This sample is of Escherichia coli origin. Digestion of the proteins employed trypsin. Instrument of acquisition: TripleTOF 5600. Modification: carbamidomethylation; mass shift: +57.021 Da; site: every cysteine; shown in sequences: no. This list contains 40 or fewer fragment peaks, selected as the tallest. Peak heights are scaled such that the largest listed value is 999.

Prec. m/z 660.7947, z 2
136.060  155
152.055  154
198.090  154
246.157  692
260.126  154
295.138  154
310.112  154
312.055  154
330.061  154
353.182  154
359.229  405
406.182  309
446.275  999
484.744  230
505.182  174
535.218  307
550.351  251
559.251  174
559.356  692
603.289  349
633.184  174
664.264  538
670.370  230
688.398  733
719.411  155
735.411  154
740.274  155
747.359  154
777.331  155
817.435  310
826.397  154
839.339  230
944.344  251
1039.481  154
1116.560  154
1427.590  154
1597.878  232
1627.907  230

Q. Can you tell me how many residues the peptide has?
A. 11 residues long.

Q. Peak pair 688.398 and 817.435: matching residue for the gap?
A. That is a gap of 129.037, so it matches glutamate (E) (residue mass 129.043).

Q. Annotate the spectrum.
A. 446.275 y4, 688.398 y6, 246.157 y2, 559.356 y5, 664.264 b6-H3PO4, 817.435 y7, 535.218 b5-H3PO4, 944.344 b8-H2O, 633.184 b5, 777.331 b7-H3PO4

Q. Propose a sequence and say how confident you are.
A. [Gln->pyro-Glu]-QPS[Phospho]QEELSIAR [confident, 99%]